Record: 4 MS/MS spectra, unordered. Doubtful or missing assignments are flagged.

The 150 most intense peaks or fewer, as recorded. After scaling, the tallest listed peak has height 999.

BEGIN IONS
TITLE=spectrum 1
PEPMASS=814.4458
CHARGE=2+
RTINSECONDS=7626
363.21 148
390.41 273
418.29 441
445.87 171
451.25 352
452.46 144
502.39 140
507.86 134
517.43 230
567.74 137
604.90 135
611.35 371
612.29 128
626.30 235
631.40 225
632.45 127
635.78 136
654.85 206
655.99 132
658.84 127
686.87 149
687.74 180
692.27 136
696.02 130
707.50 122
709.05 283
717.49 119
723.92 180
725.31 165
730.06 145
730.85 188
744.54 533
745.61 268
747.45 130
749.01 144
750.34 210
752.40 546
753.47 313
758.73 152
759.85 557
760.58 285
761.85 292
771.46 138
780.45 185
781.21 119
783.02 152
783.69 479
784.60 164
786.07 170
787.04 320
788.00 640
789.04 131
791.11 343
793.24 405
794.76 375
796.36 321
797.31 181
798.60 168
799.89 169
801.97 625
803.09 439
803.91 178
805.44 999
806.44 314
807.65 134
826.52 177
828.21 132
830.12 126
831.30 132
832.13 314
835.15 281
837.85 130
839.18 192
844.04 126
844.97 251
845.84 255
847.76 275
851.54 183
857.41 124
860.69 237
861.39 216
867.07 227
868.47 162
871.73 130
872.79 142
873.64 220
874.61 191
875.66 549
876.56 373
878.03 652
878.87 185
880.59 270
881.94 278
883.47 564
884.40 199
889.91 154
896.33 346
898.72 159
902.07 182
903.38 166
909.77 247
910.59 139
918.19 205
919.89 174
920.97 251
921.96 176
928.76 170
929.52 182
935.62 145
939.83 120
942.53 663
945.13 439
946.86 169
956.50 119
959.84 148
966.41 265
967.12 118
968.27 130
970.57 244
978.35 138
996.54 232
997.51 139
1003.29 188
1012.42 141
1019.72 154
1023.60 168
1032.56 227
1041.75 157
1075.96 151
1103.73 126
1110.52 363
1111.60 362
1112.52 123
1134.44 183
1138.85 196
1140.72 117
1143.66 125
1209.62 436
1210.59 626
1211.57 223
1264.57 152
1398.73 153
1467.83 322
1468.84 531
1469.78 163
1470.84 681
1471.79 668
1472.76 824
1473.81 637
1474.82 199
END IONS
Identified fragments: 363.21 is y_3, 390.41 is a_1, 418.29 is b_1, 517.43 is b_2, 631.40 is b_3, 744.54 is b_4, 745.61 is b_4 iso1, 752.40 is y_6, 753.47 is y_6 iso1, 875.66 is b_5, 876.56 is b_5 iso1, 883.47 is y_7, 884.40 is y_7 iso1, 996.54 is y_8, 997.51 is y_8 iso1, 1110.52 is y_9, 1209.62 is y_10
Ranking: {"(tmtpro)-LVNIMPYESTR picked at isotope +1": 0.75}

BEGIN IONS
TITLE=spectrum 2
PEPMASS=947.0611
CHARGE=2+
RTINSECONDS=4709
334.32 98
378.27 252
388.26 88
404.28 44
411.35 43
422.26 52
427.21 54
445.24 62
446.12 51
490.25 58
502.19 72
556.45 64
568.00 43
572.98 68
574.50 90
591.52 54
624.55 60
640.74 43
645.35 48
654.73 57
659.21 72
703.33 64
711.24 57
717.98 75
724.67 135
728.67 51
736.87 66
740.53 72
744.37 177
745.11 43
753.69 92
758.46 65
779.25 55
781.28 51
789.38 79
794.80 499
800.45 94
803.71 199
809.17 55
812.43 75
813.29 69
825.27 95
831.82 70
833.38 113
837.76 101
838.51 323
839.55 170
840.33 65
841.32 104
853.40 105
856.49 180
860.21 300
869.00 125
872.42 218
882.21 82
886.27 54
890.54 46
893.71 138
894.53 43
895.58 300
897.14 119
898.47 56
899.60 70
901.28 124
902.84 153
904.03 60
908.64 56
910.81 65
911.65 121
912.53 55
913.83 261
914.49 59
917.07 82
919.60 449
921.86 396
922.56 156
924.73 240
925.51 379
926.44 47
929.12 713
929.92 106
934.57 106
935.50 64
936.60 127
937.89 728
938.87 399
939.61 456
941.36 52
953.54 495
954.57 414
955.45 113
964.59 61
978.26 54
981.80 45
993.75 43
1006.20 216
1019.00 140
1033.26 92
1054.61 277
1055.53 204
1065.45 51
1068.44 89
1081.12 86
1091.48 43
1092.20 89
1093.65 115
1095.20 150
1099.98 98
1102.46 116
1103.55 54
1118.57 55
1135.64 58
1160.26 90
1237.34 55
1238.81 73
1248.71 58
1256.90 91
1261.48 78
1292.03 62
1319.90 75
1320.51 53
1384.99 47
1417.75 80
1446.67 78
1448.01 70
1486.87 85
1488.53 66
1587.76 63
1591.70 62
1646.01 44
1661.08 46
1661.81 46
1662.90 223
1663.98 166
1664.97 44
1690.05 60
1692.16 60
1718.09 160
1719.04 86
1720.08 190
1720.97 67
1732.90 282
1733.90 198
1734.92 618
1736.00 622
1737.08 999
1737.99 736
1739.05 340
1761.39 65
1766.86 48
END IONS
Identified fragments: 378.27 is a_1, 703.33 is y_7, 724.67 is b_9 2+, 744.37 is y_12 2+, 800.45 is y_8, 838.51 is b_2, 839.55 is b_2 iso1, 860.21 is b_12 2+, 911.65 is a_3, 922.56 is b_3-NH3, 937.89 is p-H2O 2+, 939.61 is b_3, 1093.65 is b_5, 1448.01 is b_9
Ranking: {"(tmtpro)-TK(tmtpro)TPGPGAQ(deam)SALR": 0.50, "(tmtpro)-TK(tmtpro)TPGPGAQSALR picked at isotope +1": 0.40}
The 1 Da shift has two readings: isotope or deamidation.

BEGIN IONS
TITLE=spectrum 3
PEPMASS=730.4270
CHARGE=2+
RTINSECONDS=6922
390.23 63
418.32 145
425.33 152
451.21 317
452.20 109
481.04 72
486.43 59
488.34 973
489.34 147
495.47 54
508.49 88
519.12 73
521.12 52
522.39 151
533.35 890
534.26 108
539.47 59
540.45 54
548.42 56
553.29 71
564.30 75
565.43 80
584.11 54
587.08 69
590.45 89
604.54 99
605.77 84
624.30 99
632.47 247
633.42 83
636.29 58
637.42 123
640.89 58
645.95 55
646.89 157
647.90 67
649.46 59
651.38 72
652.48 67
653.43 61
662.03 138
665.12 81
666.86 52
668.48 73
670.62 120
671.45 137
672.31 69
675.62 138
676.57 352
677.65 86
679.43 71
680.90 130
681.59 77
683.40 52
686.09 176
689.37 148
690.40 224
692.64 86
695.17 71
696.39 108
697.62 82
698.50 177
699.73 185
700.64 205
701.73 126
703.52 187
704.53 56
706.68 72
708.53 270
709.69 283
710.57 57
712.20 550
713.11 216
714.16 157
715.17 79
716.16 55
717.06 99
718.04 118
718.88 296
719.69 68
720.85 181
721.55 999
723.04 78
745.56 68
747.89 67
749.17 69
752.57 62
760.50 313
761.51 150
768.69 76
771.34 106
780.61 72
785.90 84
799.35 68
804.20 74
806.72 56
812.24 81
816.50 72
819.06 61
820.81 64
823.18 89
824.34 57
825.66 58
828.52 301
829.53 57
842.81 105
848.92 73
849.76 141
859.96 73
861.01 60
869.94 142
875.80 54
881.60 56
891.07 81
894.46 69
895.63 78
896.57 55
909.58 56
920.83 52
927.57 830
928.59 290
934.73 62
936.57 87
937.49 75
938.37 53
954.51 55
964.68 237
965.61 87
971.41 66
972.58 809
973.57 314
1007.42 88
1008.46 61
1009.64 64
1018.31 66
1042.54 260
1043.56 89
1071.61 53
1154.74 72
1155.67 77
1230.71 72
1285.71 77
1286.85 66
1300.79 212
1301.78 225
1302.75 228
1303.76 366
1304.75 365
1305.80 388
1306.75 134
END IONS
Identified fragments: 418.32 is b_1, 488.34 is y_4, 489.34 is y_4 iso1, 533.35 is b_2, 534.26 is b_2 iso1, 632.47 is b_3, 633.42 is b_3 iso1, 671.45 is b_4-H2O, 672.31 is b_4-H2O iso1, 683.40 is y_6-NH3, 689.37 is b_4, 721.55 is p-H2O 2+, 760.50 is b_5, 761.51 is b_5 iso1, 771.34 is y_7, 828.52 is y_8, 909.58 is y_9-H2O, 927.57 is y_9, 928.59 is y_9 iso1, 954.51 is b_7-H2O, 972.58 is b_7, 973.57 is b_7 iso1, 1042.54 is y_10, 1043.56 is y_10 iso1, 1071.61 is b_8, 1154.74 is b_9-H2O, 1155.67 is b_9-NH3, 1285.71 is b_10, 1286.85 is b_10 iso1
Ranking: {"(tmtpro)-LN(deam)VGAPDVTLR": 0.99}

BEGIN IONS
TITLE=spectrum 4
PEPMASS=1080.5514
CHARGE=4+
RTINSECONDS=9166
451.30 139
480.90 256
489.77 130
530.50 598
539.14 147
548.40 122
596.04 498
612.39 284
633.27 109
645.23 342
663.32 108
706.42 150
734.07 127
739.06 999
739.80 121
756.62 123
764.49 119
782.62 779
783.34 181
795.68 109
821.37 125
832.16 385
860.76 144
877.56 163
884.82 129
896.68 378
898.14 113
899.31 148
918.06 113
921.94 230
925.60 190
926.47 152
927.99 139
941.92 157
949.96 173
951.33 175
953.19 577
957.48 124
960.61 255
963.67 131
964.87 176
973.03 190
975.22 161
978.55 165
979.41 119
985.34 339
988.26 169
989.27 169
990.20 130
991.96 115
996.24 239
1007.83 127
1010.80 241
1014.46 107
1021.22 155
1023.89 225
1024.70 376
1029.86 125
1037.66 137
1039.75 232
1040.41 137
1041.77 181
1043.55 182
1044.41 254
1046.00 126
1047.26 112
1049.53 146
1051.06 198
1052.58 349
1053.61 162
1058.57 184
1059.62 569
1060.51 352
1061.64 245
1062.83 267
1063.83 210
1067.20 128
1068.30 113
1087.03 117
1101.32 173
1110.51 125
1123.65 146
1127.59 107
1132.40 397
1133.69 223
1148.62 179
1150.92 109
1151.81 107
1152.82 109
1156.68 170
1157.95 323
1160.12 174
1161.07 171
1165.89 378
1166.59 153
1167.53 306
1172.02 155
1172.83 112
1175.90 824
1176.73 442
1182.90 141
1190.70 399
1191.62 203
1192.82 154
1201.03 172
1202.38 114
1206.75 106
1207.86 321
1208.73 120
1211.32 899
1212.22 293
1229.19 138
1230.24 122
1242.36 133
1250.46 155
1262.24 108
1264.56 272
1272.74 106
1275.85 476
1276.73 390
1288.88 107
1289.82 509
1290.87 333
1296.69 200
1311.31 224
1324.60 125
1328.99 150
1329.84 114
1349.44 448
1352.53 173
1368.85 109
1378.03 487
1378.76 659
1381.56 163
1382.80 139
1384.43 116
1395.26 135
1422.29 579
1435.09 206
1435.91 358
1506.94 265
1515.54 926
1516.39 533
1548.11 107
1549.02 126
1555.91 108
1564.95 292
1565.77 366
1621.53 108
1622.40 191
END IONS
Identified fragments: 548.40 is b_3, 663.32 is b_4 or y_7-H2O, 739.06 is y_15 2+, 764.49 is b_5, 782.62 is y_16 2+, 832.16 is y_17 2+, 877.56 is b_6, 896.68 is y_18 2+, 925.60 is y_9, 953.19 is y_19 2+, 978.55 is b_7, 979.41 is b_7 iso1, 1059.62 is b_8-H2O, 1060.51 is b_8-H2O iso1, 1110.51 is y_11, 1132.40 is y_23 2+, 1175.90 is y_24 2+, 1190.70 is b_9, 1191.62 is b_9 iso1, 1207.86 is b_21 2+, 1211.32 is y_25 2+, 1275.85 is y_26 2+, 1289.82 is b_10, 1290.87 is b_10 iso1, 1349.44 is y_27 2+, 1378.03 is y_28 2+ or b_24 2+, 1515.54 is y_30 2+, 1564.95 is y_31 2+ or b_12, 1621.53 is y_32 2+
Ranking: {"(tmtpro)-SVGDTLTVLVC(cam)DGFEASTDAALEVSPGVIANPFAAGIGHR picked at isotope +1": 0.85, "(tmtpro)-SVGDTLTVLVC(cam)DGFEASTDAALEVSPGVIAN(deam)PFAAGIGHR": 0.10}
The 1 Da shift has two readings: isotope or deamidation.

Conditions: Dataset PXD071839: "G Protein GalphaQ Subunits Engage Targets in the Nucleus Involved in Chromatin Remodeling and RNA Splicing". Organism: Homo sapiens. Biotin labeling (500 µM, 1 h), streptavidin pulldown, on-bead trypsin digestion, TMT10plex labeling, high-pH reversed-phase fractionation into 8 fractions; nano-LC C18 on Orbitrap Fusion with multinotch SPS-MS3; Proteome Discoverer 2.4. Digestion enzyme: trypsin. Recorded with CID fragmentation (instrument: Orbitrap Fusion). Fragments were measured at unit resolution, so match them within 0.5 m/z.